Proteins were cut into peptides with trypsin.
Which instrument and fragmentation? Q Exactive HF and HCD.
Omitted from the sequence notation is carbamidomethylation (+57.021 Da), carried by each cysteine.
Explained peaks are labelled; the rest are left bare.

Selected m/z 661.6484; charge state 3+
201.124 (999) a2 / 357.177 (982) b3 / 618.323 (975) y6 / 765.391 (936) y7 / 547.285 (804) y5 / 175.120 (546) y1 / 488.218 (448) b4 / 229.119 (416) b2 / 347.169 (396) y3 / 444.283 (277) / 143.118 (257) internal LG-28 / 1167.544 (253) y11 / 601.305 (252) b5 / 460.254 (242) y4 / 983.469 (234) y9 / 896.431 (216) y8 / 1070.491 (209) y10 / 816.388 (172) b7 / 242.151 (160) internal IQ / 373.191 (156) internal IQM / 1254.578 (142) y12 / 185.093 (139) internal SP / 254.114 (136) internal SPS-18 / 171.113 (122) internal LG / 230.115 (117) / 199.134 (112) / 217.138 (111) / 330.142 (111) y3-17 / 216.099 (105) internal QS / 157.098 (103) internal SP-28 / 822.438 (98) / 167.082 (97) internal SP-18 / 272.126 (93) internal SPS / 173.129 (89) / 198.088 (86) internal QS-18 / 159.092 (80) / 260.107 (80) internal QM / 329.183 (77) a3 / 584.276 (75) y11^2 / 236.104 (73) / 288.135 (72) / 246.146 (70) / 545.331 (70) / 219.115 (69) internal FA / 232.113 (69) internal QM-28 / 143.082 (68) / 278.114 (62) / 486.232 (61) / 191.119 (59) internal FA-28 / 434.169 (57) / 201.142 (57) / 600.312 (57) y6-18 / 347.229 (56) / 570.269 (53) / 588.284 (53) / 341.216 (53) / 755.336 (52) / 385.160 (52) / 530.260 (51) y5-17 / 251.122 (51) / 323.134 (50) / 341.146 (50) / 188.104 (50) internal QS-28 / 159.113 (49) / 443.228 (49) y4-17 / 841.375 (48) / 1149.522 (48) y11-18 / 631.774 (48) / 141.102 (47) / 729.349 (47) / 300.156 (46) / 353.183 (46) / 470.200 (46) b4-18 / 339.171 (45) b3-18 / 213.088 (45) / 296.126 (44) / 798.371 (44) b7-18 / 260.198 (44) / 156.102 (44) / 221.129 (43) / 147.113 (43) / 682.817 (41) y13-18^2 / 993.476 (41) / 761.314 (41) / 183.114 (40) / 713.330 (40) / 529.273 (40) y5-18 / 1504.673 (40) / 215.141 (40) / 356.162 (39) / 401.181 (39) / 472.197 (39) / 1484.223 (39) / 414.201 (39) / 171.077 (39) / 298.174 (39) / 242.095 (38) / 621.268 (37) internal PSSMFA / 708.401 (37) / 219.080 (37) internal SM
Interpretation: DIQMIQSPSSMFASLGDR (almost certain, 99%)
PTMs: none | Chemical formula: C83H135N23O29S2 | Share of listed intensity explained: 77% | Bond coverage: 15 of 17 | Stretches of unproven order: D1-I2, G16-D17